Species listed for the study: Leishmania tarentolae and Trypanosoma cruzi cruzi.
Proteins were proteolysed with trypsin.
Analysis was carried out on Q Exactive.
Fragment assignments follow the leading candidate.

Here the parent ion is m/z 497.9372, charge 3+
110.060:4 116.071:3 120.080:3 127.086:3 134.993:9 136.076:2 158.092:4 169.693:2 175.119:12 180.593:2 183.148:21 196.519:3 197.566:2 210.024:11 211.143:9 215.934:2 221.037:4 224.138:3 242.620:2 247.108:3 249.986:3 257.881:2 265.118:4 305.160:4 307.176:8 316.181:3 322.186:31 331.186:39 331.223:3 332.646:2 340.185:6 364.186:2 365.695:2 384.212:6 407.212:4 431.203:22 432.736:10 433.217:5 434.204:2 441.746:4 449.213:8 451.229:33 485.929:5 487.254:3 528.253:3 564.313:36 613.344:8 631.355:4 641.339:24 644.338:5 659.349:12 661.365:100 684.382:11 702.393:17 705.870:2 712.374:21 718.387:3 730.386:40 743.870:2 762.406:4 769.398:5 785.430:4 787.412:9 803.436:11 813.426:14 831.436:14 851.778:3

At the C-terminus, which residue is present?
Arginine (R)

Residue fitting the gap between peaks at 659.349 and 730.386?
The observed gap, 71.037, agrees with the residue mass of alanine (A), 71.037.

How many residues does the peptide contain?
12 residues long.

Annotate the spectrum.
175.119 (y1 +R); 322.186 (y2 +F); 451.229 (y3 +E); 564.313 (y4 +I); 661.365 (y5 +P); 331.186 (y5(2+)); 762.406 (y6 +T); 449.213 (b3 +EYR); 659.349 (b5 +PL); 730.386 (b6 +A); 365.695 (b6(2+)); 831.436 (b7 +T); 158.092 (y1-NH3); 305.160 (y2-NH3); 433.217 (y3-H2O); 434.204 (y3-NH3); 644.338 (y5-NH3); 431.203 (b3-H2O); 528.253 (b4-H2O); 641.339 (b5-H2O); 712.374 (b6-H2O); 813.426 (b7-H2O); 407.212 (b7-H2O(2+)); 265.118 (a2); 631.355 (a5); 702.393 (a6); 803.436 (a7); 183.148 (int(PL-CO)); 211.143 (int(PL)); 340.185 (int(PIE)); 487.254 (int(PIEF)); 120.080 (immonium F); 136.076 (immonium Y)

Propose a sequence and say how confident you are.
EYRPLATPIEFR
Conf.: 99%